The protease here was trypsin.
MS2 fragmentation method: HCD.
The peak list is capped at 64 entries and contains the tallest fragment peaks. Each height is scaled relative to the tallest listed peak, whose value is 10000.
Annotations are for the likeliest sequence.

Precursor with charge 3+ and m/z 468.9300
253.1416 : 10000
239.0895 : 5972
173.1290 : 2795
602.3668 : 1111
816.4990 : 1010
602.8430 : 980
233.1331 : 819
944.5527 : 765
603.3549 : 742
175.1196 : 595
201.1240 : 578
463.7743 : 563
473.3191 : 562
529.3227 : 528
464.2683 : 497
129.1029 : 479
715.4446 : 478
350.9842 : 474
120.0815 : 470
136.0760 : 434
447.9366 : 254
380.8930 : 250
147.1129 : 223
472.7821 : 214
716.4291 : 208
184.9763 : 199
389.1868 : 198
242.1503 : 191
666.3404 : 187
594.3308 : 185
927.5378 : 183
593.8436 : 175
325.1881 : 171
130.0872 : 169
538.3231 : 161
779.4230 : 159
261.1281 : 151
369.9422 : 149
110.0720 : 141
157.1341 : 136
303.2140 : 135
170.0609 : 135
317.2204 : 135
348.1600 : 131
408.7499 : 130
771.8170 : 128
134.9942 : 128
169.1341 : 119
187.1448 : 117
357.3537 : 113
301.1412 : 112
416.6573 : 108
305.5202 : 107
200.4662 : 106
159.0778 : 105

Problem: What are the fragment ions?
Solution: {"y1+ +R": 175.1196, "y2+ +K": 303.2140, "y4+ +AV": 473.3191, "y5+ +E": 602.3668, "y6+ +L": 715.4446, "y7+ +T": 816.4990, "y7++": 408.7499, "y8+ +Q": 944.5527, "y8++": 472.7821, "y9++ +I": 529.3227, "y10++ +M[Oxidation]": 602.8430, "b2+ +SL": 201.1240, "b3+ +M[Oxidation]": 348.1600, "y8-NH3+": 927.5378, "y8-H2O++": 463.7743, "y8-NH3++": 464.2683, "y10-H2O++": 593.8436, "y10-NH3++": 594.3308, "a2+": 173.1290, "int. M[Oxidation]IQ": 389.1868}

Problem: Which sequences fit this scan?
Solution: SLM[Oxidation]IQTLEAVKR
How sure: highly likely
Not ruled out: none found

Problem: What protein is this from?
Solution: Small ribosomal subunit protein uS7m (MRPS7, Q9Y2R9), residues 109 to 120.

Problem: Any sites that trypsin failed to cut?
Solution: Yes, 1; the enzyme did not cut after K11.

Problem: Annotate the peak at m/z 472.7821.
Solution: The peak at m/z 472.7821 is the ion y8++, which here means the last 8 residues (QTLEAVKR), charge 2+.